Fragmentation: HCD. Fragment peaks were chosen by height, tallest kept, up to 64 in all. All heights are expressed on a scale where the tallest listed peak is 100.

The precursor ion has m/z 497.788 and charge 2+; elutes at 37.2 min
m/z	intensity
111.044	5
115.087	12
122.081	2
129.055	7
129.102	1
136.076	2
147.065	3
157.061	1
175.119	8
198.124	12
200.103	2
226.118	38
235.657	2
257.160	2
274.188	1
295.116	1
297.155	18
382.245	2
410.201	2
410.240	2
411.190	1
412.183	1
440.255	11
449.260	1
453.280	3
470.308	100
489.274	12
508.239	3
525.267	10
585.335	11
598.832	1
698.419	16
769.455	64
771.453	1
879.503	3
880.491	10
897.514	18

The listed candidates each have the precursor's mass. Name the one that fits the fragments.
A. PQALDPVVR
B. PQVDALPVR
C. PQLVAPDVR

A: PQALDPVVR. Number of matched b and y ions: 13 for A, 6 for B and 6 for C.

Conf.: 99%
Annotation: {"175.119": "y1", "198.124": "a2", "200.103": "internal-QA", "226.118": "b2", "235.657": "y4++", "257.160": "y2-NH3", "274.188": "y2", "297.155": "b3", "382.245": "a4", "410.240": "b4", "440.255": "y8-H2O++", "449.260": "y8++", "453.280": "y4-NH3", "470.308": "y4", "489.274": "precursor-NH3++", "508.239": "b5-NH3", "525.267": "b5", "585.335": "y5", "698.419": "y6", "769.455": "y7", "879.503": "y8-H2O", "880.491": "y8-NH3", "897.514": "y8"}